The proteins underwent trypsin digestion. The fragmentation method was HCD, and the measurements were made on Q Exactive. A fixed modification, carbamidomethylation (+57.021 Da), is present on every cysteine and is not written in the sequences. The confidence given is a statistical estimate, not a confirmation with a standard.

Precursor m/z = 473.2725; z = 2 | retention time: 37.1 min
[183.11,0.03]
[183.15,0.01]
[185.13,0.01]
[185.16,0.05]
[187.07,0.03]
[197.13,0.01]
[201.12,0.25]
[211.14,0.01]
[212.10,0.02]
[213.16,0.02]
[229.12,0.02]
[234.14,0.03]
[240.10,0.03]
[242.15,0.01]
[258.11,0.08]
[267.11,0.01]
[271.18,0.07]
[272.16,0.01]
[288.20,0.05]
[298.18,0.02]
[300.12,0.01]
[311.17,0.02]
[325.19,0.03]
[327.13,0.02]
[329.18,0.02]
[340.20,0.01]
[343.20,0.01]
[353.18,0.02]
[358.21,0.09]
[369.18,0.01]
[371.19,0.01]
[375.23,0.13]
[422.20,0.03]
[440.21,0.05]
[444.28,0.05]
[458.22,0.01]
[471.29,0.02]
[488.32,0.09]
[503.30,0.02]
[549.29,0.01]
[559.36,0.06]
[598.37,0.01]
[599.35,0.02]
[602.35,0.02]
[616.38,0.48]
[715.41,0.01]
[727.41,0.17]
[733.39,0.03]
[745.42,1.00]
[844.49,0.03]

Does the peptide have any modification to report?
No, none.

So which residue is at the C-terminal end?
It is arginine (R).

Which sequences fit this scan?
1. TVEGALSLR, secure

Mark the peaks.
288.20 → y2
375.23 → y3
488.32 → y4
559.36 → y5
616.38 → y6
745.42 → y7
844.49 → y8
201.12 → b2
458.22 → b5
271.18 → y2-NH3
358.21 → y3-NH3
471.29 → y4-NH3
598.37 → y6-H2O
599.35 → y6-NH3
727.41 → y7-H2O
183.11 → b2-H2O
369.18 → b4-H2O
440.21 → b5-H2O
185.13 → internal-AL
187.07 → internal-EG
229.12 → internal-VE
240.10 → internal-EGA-H2O
242.15 → internal-GAL
258.11 → internal-EGA
272.16 → internal-ALS
329.18 → internal-GALS
371.19 → internal-EGAL

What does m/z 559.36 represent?
The peak at m/z 559.36 belongs to y5, i.e. the last 5 residues (ALSLR), charge 1+.

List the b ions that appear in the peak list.
b2 and b5.